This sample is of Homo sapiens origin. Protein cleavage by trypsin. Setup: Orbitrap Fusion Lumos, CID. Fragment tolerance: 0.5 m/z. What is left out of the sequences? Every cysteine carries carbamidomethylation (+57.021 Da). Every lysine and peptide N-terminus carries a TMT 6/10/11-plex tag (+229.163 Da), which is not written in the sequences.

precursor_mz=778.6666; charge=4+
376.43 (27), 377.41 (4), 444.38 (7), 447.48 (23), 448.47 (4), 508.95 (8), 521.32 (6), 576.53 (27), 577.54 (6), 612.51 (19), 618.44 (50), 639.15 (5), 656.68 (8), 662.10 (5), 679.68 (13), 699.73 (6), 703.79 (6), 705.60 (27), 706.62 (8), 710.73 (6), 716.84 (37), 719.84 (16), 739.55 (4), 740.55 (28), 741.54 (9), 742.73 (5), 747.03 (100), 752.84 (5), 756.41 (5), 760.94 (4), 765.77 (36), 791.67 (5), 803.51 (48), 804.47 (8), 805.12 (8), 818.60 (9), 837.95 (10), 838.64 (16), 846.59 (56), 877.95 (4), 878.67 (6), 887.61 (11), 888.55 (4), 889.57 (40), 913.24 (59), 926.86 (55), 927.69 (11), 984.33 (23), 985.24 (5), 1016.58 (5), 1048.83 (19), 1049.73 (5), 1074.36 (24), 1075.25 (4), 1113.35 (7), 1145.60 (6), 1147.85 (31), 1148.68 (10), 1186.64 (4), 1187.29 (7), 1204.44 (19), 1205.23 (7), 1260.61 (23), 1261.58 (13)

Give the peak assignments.
y12^2 at 926.86, y12^3 at 618.44, b16^2 at 1147.85, b5 at 740.55, y3 at 576.53, y1 at 376.43, y4 at 705.60, b15^2 at 1074.36, y2 at 447.48, y13^2 at 984.33, b9 or b18-NH3^2 at 1260.61, y14^2 at 1048.83, b17^2 at 1204.44, b4 at 612.51, y8^2 at 719.84, b10^2 at 679.68, b6 at 887.61, b13^2 at 837.95, b5 isotope at 741.54, y5 at 818.60, y4 isotope at 706.62, y15^2 at 1113.35, y3 isotope at 577.54, b8 at 1145.60, b7 at 1016.58, y7^2 at 662.10, y1 isotope at 377.41, b6 isotope at 888.55, y2 isotope at 448.47

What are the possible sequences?
EGPVQFEEDPFGLDKFLEEAK, probability 99%

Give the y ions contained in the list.
y1, y2, y3, y4, y5, y7, y8, y12, y13, y14 and y15.

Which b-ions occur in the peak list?
b4, b5, b6, b7, b8, b10, b13, b15, b16 and b17.